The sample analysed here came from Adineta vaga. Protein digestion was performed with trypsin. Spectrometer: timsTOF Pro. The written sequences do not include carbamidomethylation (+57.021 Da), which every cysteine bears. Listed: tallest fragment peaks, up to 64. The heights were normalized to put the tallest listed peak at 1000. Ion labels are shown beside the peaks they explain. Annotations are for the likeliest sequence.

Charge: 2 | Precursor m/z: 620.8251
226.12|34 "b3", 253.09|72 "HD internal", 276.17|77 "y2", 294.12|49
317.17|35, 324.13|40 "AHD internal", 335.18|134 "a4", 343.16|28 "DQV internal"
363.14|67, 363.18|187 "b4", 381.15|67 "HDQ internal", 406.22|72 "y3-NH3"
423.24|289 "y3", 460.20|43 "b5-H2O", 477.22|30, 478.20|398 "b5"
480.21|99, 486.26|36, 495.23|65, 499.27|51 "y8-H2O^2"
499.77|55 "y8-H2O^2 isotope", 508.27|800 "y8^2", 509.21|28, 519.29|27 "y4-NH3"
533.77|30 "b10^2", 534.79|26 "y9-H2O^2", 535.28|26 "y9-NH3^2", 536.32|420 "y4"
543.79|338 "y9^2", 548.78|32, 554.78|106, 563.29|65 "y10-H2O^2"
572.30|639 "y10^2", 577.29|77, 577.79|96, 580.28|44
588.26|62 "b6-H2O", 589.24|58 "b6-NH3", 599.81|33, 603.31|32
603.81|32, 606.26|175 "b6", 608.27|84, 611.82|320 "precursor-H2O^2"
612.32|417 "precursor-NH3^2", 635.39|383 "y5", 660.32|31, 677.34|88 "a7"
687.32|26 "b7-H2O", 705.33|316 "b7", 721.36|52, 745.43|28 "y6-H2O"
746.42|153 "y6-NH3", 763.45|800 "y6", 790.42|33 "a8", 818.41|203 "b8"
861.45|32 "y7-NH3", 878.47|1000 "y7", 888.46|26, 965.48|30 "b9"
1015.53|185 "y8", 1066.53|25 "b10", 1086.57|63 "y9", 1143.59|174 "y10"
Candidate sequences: {"PGAHDQVIFTR": 0.99}
Modified residues: none | Elemental formula: C55H85N17O16 | Mass error: -0.3 ppm | Matched intensity: 89% | Backbone bonds with an ion: 10 of 10 | Order not shown by the fragments: none